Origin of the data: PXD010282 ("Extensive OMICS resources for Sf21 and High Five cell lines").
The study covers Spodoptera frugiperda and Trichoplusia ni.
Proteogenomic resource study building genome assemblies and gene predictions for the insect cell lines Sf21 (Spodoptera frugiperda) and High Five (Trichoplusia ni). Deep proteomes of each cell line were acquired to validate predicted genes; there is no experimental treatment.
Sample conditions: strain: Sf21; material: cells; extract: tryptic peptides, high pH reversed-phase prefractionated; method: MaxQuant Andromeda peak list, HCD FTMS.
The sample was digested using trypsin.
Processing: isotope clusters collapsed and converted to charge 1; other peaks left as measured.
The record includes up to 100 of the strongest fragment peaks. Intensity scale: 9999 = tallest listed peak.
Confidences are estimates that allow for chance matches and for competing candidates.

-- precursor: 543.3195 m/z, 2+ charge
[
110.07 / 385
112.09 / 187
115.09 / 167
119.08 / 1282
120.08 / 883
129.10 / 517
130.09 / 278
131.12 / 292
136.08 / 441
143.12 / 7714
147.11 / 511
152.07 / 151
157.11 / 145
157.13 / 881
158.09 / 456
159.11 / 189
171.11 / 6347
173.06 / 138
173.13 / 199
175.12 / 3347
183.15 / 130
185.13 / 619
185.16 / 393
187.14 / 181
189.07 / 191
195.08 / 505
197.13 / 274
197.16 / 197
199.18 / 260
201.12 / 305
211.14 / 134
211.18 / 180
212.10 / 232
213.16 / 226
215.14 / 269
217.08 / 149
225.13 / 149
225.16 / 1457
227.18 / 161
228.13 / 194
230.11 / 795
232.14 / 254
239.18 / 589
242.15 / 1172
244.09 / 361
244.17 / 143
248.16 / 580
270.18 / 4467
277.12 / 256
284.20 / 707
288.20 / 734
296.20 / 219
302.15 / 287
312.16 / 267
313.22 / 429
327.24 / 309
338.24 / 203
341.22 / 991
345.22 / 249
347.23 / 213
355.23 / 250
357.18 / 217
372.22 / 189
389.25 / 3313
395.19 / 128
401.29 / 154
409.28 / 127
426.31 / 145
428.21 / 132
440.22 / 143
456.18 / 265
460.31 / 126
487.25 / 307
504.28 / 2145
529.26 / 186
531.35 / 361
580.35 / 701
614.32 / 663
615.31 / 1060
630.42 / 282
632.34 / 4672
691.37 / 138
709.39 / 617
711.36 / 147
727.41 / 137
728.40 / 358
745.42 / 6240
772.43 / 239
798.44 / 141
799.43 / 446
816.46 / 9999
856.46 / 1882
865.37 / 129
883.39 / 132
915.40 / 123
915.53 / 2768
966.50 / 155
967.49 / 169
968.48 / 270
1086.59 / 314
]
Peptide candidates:
* GLVALQDTLR [near certain]
Precursor mass error: +0.4 ppm; Explained intensity: 75%; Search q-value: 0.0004; Protein: Glutathione S-transferase GST omega1 (SFRICE010915.2, A0A2H1WH63); Position in protein: 143-152; Protein's organism: Spodoptera frugiperda; Order not shown by the fragments: G1-L2
Annotated peaks: 112.09 = imm R-NH3 | 143.12 = a2+ | 157.11 = y1-H2O+ | 157.13 = internal-AL-CO | 158.09 = y1-NH3+ | 171.11 = b2+ | 175.12 = y1+ | 185.13 = internal-AL | 185.16 = internal-LV-CO | 187.14 = internal-TL-CO | 197.13 = internal-TL-H2O | 213.16 = internal-LV | 215.14 = internal-TL | 217.08 = internal-DT | 242.15 = internal-LQ | 244.09 = internal-QD | 270.18 = b3+ | 284.20 = internal-LVA | 288.20 = y2+ | 313.22 = a4+ | 341.22 = b4+ | 357.18 = internal-LQD | 372.22 = y3-NH3+ | 389.25 = y3+ | 428.21 = internal-ALQD | 487.25 = y4-NH3+ | 504.28 = y4+ | 614.32 = y5-H2O+ | 615.31 = y5-NH3+ | 632.34 = y5+ | 727.41 = y6-H2O+ | 728.40 = y6-NH3+ | 745.42 = y6+ | 799.43 = y7-NH3+ | 816.46 = y7+ | 915.53 = y8+